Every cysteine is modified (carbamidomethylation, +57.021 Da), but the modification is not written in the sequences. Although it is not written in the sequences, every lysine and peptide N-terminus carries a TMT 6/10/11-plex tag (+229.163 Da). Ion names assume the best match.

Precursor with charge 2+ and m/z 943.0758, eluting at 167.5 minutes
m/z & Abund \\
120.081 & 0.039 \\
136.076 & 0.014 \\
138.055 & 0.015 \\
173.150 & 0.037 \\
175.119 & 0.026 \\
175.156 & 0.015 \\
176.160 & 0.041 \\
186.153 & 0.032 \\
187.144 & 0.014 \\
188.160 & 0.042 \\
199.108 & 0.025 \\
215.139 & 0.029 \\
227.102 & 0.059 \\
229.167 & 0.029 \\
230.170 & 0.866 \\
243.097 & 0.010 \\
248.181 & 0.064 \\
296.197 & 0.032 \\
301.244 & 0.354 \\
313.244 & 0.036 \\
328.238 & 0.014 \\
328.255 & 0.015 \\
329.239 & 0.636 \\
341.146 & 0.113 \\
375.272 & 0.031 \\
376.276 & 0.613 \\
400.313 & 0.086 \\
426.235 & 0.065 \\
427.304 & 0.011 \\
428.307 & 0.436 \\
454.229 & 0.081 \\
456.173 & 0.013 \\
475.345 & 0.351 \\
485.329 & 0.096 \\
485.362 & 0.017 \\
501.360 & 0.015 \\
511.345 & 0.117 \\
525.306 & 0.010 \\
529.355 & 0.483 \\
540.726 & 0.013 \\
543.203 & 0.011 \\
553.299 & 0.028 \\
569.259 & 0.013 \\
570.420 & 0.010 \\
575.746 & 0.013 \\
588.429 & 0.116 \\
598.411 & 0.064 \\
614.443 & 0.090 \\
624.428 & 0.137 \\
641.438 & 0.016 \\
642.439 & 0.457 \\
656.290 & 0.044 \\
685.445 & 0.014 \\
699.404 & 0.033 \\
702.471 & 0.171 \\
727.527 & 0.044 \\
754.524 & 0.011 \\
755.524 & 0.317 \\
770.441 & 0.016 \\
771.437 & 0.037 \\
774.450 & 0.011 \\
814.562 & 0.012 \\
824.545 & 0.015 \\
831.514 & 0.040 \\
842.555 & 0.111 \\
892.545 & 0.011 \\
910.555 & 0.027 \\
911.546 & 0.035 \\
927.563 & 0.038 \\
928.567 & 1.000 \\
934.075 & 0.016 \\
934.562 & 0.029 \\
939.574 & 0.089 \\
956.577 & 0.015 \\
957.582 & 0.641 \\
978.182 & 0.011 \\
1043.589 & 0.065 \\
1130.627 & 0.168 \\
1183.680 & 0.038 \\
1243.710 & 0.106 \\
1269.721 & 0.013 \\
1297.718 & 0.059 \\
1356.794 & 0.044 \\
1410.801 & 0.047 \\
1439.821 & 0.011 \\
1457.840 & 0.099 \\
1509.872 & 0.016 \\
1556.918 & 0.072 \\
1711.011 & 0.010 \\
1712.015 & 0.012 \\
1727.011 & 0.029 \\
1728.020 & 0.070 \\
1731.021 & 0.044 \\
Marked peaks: 376.276 is y1 +K; 475.345 is y2 +V; 588.429 is y3 +I; 702.471 is y4 +N; 831.514 is y5 +E; 928.567 is y6 +P; 1043.589 is y7 +D; 1130.627 is y8 +S; 1243.710 is y9 +L; 1356.794 is y10 +L; 1457.840 is y11 +T; 1556.918 is y12 +V; 329.239 is b1 +V; 428.307 is b2 +V; 529.355 is b3 +T; 642.439 is b4 +L; 755.524 is b5 +L; 842.555 is b6 +S; 957.582 is b7 +D; 1183.680 is b9 +PE; 1297.718 is b10 +N; 1410.801 is b11 +I; 1509.872 is b12 +V; 570.420 is y3-H2O; 685.445 is y4-NH3; 910.555 is y6-H2O; 911.546 is y6-NH3; 1439.821 is y11-H2O; 770.441 is y12-NH3++; 511.345 is b3-H2O; 624.428 is b4-H2O; 824.545 is b6-H2O; 939.574 is b7-H2O; 301.244 is a1; 400.313 is a2; 501.360 is a3; 614.443 is a4; 727.527 is a5; 814.562 is a6; 1269.721 is a10; 934.075 is parent-H2O++; 934.562 is parent-NH3++; 187.144 is TL-CO internal; 199.108 is PE-CO internal; 215.139 is TL internal; 227.102 is PE internal; 341.146 is PEN internal; 454.229 is PENI internal; 456.173 is DPEN internal; 553.299 is PENIV internal; 230.170 is tag ion
Best hit: VVTLLSDPENIVK, confident, 99%
Precursor error: +1.7 ppm
Explained intensity: 88%
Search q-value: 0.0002
Taxon: Homo sapiens
Measured neutral mass: 1884.137 Da

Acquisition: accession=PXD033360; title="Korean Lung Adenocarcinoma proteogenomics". This sample is of Homo sapiens origin. Sample details: material: lung tissue; clinical group: never-smoker lung adenocarcinoma without EGFR or ALK alteration; extract: tryptic peptides, high-pH reversed-phase fraction, global proteome; fraction: 13. Digestion protease: trypsin. Acquired on Q Exactive with HCD.